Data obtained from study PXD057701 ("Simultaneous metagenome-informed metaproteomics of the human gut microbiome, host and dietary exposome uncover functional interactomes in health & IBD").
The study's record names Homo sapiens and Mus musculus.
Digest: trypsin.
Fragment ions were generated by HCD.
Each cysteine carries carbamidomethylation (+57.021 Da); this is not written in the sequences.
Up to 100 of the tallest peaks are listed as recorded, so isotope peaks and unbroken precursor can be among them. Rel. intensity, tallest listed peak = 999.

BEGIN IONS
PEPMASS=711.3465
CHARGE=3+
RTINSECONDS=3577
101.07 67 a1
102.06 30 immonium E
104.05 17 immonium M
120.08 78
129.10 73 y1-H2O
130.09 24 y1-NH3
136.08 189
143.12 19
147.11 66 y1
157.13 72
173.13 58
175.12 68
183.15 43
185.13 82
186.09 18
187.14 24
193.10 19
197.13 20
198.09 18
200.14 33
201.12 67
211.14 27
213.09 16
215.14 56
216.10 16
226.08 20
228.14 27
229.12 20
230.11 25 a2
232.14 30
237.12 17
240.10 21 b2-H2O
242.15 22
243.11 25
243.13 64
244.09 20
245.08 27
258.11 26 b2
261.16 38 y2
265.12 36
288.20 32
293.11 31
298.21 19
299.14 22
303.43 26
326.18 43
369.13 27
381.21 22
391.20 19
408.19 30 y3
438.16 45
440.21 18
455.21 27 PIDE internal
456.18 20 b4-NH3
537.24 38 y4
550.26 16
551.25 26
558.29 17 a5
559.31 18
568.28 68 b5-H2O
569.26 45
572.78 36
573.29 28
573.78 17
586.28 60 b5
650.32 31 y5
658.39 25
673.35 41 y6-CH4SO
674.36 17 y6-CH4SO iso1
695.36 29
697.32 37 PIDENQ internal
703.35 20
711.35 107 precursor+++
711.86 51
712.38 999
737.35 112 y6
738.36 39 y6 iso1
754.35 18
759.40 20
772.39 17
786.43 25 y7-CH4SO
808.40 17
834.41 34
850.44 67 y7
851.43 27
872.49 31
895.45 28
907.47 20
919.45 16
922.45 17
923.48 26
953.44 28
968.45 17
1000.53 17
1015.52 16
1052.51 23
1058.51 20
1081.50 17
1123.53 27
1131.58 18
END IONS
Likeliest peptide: QEQSLPIDENQLSLEM(ox)NK (0.99)
Mods: oxidation on M16; Intensity explained: 25%; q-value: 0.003; Organism: Mus musculus; Measured neutral mass: 2131.018 Da